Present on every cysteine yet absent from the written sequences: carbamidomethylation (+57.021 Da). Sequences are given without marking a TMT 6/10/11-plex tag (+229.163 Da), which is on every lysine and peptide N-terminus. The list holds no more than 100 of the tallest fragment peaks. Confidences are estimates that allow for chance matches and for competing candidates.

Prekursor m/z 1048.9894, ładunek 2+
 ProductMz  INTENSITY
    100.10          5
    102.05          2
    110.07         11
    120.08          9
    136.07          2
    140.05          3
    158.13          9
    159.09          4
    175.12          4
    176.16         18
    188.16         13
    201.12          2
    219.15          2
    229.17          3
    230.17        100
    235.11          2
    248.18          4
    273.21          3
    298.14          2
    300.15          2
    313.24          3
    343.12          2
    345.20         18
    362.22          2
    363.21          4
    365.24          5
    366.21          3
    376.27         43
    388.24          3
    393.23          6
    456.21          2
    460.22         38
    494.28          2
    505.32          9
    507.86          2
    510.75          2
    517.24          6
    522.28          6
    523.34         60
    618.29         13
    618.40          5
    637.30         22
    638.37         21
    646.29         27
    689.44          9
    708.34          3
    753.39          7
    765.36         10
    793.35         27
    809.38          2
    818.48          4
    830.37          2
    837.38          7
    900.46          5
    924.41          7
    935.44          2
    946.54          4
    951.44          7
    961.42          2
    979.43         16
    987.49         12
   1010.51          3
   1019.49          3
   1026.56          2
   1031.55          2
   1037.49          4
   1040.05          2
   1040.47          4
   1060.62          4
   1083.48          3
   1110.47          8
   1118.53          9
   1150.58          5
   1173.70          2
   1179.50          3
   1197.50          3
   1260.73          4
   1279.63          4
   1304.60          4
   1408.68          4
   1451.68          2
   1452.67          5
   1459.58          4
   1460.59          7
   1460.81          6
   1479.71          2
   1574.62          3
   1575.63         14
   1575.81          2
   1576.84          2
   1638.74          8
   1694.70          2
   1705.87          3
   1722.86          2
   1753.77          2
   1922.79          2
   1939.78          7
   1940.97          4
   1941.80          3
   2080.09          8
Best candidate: DDGEFWMSFDDFK [very strong, 99%]
Modifications: only the fixed ones | Theoretical neutral mass: 2095.9603 Da | Precursor mass error: +1.9 ppm | Share of listed intensity explained: 59% | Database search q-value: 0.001 | Protein's organism: Nematostella vectensis | Observed mass: 2095.964 Da
Explained peaks: 376.27 -> y1, 523.34 -> y2, 638.37 -> y3, 753.39 -> y4, 900.46 -> y5, 987.49 -> y6, 1118.53 -> y7, 1304.60 -> y8, 1451.68 -> y9, 345.20 -> b1, 460.22 -> b2, 517.24 -> b3, 646.29 -> b4, 793.35 -> b5, 979.43 -> b6, 1110.47 -> b7, 1197.50 -> b8, 1459.58 -> b10, 1574.62 -> b11, 961.42 -> b6-18, 1179.50 -> b8-18, 618.29 -> a4, 765.36 -> a5, 951.44 -> a6, 1040.47 -> precursor-17(2+), 235.11 -> int. SF, 102.05 -> E immonium, 120.08 -> F immonium, 159.09 -> W immonium, 230.17 -> tag ion

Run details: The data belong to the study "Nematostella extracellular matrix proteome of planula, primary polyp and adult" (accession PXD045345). Species of origin: Nematostella vectensis. Sample details: material: decellularized mesoglea (extracellular matrix). Digestion protease: trypsin. Spectra from Q Exactive.